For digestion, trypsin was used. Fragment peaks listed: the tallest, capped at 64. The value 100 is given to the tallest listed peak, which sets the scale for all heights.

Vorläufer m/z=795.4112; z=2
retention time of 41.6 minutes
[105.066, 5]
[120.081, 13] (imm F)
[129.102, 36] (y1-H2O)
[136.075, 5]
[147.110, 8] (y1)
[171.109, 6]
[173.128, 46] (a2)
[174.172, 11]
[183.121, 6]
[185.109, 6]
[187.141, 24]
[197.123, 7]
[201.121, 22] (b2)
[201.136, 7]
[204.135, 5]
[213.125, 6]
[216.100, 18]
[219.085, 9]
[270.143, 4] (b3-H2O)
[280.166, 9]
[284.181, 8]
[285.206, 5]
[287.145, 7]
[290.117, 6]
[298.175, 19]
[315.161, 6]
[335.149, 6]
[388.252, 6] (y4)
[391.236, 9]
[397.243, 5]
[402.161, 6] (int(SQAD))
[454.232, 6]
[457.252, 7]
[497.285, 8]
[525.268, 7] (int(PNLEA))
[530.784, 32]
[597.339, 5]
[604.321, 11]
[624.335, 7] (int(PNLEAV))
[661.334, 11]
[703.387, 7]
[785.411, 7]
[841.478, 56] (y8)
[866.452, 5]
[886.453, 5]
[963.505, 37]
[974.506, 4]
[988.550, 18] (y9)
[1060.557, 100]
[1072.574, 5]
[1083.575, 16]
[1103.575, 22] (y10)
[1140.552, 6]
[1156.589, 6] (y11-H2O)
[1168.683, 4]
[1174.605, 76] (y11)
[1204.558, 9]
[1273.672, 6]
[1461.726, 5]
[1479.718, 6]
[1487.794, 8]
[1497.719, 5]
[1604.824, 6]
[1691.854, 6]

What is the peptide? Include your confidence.
TVSQADFPNLEAVAK
Probability correct: 0.99
Another precursor seems to contribute: LTTVNPPYVFGPQR (2+), giving y4 (457.252), y5 (604.321), y6 (703.387), y7 (866.452), y8 (963.505), y9 (1060.557)